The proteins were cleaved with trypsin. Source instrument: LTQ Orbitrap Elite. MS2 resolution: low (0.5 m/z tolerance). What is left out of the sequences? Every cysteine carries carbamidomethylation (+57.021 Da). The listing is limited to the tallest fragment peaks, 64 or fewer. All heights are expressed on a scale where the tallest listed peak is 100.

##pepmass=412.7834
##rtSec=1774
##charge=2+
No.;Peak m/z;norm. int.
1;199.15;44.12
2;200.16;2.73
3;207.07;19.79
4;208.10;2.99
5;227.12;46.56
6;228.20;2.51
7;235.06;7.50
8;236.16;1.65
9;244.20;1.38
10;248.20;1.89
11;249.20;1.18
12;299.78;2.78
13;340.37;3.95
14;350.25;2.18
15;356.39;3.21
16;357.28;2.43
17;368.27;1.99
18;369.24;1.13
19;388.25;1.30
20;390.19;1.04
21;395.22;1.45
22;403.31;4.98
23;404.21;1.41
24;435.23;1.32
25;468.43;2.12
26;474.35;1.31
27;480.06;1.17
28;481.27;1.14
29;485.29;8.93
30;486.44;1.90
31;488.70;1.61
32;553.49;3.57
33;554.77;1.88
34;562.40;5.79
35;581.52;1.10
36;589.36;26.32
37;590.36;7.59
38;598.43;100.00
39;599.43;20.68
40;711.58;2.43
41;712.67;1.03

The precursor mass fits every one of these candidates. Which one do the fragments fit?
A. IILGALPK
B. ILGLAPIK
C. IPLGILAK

A fits best.

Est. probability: 0.99
Fragment matches: y5 = 485.29, y6 = 598.43, y6²⁺ = 299.78, y7 = 711.58, y7²⁺ = 356.39, b2 = 227.12, b5 = 468.43, a2 = 199.15, a6 = 553.49, y5 13C = 486.44, y6 13C = 599.43, y7 13C = 712.67